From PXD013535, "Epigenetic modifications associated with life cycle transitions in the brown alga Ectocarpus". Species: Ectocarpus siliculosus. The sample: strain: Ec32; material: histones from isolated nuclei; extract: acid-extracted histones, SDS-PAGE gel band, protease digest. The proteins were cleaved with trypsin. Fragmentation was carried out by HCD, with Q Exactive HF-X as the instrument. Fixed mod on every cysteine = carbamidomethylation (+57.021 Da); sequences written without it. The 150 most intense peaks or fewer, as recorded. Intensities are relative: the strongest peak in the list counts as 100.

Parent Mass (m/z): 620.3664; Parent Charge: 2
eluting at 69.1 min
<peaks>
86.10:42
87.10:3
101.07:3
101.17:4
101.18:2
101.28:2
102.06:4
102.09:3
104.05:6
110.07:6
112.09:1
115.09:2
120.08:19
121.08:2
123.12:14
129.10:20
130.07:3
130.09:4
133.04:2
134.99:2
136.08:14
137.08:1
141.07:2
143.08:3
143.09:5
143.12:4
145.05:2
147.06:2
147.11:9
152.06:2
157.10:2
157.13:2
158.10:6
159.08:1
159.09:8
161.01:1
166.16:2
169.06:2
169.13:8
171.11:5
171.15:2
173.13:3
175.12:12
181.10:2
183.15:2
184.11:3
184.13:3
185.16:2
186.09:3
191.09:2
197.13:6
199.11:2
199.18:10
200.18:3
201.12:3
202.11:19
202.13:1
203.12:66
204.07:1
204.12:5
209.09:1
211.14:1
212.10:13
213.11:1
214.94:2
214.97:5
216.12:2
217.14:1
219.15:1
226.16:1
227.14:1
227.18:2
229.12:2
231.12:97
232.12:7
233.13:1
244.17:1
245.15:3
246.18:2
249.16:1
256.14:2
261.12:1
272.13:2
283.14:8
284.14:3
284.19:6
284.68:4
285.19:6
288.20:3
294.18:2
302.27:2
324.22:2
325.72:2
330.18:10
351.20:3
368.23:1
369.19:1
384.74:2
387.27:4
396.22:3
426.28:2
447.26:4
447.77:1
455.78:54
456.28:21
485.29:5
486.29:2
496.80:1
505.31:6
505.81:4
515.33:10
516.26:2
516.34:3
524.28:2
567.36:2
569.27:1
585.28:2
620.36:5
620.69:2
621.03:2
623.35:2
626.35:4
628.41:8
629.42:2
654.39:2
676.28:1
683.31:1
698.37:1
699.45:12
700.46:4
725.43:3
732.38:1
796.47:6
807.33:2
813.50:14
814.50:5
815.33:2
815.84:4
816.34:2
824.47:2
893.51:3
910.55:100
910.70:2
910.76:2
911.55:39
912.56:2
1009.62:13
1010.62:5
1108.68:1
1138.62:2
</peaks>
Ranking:
* MVVPNALQVIR | 0.99
Modifications: none
Molecular formula: C55H98N16O14S
Precursor mass error: +1.1 ppm
Matched intensity: 65%
Cleavages seen: 10 of 10
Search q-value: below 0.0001
Source protein: 60S ribosomal protein L13a (Esi_0008_0066, D7G6W9)
Protein positions: 117-127
Protein's organism: Ectocarpus siliculosus
Order not shown by the fragments: none
Peak annotations: 175.12 -> y1, 288.20 -> y2, 387.27 -> y3, 515.33 -> y4, 628.41 -> y5, 699.45 -> y6, 813.50 -> y7, 910.55 -> y8, 455.78 -> y8 2+, 1009.62 -> y9, 505.31 -> y9 2+, 1108.68 -> y10, 231.12 -> b2, 330.18 -> b3, 796.47 -> y7-NH3, 447.26 -> y8-NH3 2+, 496.80 -> y9-NH3 2+, 203.12 -> a2, 169.13 -> internal-VP-CO, 184.11 -> internal-PN-CO, 186.09 -> internal-NA, 197.13 -> internal-VP, 212.10 -> internal-PN, 283.14 -> internal-PNA, 396.22 -> internal-PNAL, 524.28 -> internal-PNALQ, 623.35 -> internal-PNALQV, 86.10 -> imm L/I, 101.07 -> imm Q, 104.05 -> imm M, 112.09 -> imm R-NH3, 87.10 -> imm L/I iso1, 204.12 -> a2 iso1, 213.11 -> internal-PN iso1, 232.12 -> b2 iso1, 284.14 -> internal-PNA iso1, 447.77 -> y8-NH3 2+ iso1, 456.28 -> y8 2+ iso1, 505.81 -> y9 2+ iso1, 516.34 -> y4 iso1, 629.42 -> y5 iso1, 700.46 -> y6 iso1, 814.50 -> y7 iso1, 911.55 -> y8 iso1, 912.56 -> y8 iso2, 1010.62 -> y9 iso1